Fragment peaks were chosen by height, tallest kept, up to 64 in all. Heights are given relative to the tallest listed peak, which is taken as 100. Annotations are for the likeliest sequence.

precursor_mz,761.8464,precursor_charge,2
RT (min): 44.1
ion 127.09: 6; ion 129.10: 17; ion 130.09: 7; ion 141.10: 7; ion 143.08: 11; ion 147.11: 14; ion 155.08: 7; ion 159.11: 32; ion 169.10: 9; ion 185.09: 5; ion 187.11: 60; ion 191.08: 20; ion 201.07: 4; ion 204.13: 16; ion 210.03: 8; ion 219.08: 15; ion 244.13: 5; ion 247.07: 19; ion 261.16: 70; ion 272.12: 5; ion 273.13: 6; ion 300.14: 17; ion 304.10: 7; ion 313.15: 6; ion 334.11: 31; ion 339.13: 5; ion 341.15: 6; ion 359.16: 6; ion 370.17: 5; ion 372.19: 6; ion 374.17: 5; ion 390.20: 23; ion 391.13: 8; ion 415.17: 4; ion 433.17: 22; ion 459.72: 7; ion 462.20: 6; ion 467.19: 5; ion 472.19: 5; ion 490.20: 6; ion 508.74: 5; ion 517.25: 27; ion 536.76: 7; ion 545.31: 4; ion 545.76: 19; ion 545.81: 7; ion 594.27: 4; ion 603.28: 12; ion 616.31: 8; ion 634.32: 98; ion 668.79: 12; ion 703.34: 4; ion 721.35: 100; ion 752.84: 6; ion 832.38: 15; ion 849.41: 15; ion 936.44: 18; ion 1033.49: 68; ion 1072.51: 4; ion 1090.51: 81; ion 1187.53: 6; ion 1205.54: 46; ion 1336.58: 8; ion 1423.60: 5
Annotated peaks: int(GP-CO) 127.09 | y1-H2O 129.10 | y1-NH3 130.09 | y1 147.11 | int(GP) 155.08 | a2 159.11 | b2-H2O 169.10 | int(PS) 185.09 | b2 187.11 | int(SM-CO) 191.08 | int(SM-H2O) 201.07 | y2 204.13 | int(SM) 219.08 | y3-NH3 244.13 | int(MD) 247.07 | y3 261.16 | b3-H2O 300.14 | int(MDG) 304.10 | int(PSQ) 313.15 | int(SMD) 334.11 | int(GPSQ) 370.17 | y4-H2O 372.19 | int(PFE) 374.17 | y4 390.20 | int(SMDG) 391.13 | b4-H2O 415.17 | b4 433.17 | y9-H2O++ 459.72 | a5 462.20 | b5-H2O 472.19 | b5 490.20 | y10-NH3++ 508.74 | y10++ 517.25 | y11-H2O++ 536.76 | y11++ 545.76 | y12-H2O++ 594.27 | y12++ 603.28 | y6-H2O 616.31 | y6 634.32 | y13++ 668.79 | y7-H2O 703.34 | y7 721.35 | precursor-H2O++ 752.84 | y8-NH3 832.38 | y8 849.41 | y9 936.44 | y10 1033.49 | y11-H2O 1072.51 | y11 1090.51 | y12-H2O 1187.53 | y12 1205.54 | y13 1336.58 | y14 1423.60
Interpretation: VSMDGPSQSPFEGGK
Estimated confidence: secure
Lower-ranked matches: none
Formula: C64H99N17O24S
Calculated mass: 1521.6770 Da
Error: +0.8 ppm
Explained intensity: 94%
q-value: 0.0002
Protein: UBC core domain-containing protein (PLOB_00006810, A0ABN8QHH7)

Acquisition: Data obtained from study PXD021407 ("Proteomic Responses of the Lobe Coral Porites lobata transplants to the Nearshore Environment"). The material is from Porites lobata. The protease used was trypsin. Fragment spectra were generated by HCD and measured on Q Exactive.